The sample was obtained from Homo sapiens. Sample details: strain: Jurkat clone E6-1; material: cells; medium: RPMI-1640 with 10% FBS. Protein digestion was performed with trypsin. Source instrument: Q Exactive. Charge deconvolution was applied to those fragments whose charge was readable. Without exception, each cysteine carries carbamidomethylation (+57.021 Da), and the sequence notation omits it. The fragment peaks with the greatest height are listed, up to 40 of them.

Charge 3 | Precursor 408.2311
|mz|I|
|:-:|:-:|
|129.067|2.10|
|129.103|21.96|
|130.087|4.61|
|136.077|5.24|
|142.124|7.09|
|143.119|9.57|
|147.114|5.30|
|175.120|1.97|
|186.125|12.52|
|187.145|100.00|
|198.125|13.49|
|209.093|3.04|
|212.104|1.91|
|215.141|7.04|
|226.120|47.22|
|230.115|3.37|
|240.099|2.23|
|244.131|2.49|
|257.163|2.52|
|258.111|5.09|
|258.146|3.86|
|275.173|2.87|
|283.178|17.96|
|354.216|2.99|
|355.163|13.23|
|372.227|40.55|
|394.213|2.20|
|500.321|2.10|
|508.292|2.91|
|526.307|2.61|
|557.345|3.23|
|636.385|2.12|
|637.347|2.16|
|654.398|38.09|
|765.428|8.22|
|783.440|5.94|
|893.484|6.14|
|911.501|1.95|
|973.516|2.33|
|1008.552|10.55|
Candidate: TLPQEPGKPQK
Reliability: 99%
Chemical formula: C54H91N15O17
Calculated monoisotopic mass: 1221.6717 Da
Error: -0.2 ppm
Explained intensity: 90%
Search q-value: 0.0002
Source protein: Microtubule-associated protein 1A (MAP1A, P78559)
Position in protein: 1124-1134
Taxon: Homo sapiens
Measured neutral mass: 1221.671 Da
Order not shown by the fragments: T1-L2
Annotated peaks:
ion	m/z
y1-H2O	129.103
y1-NH3	130.087
y1	147.114
int. GK	186.125
a2	187.145
int. PQ-CO	198.125
b2	215.141
int. PQ	226.120
int. QE-CO	230.115
int. QE-H2O	240.099
y2-H2O	257.163
int. QE	258.111
y2-NH3	258.146
y2	275.173
int. PGK	283.178
y3-H2O	354.216
int. PQE	355.163
y3	372.227
y4	500.321
int. PGKPQ	508.292
y5	557.345
y6	654.398
y7-H2O	765.428
y7	783.440
y8-H2O	893.484
y8	911.501
y9	1008.552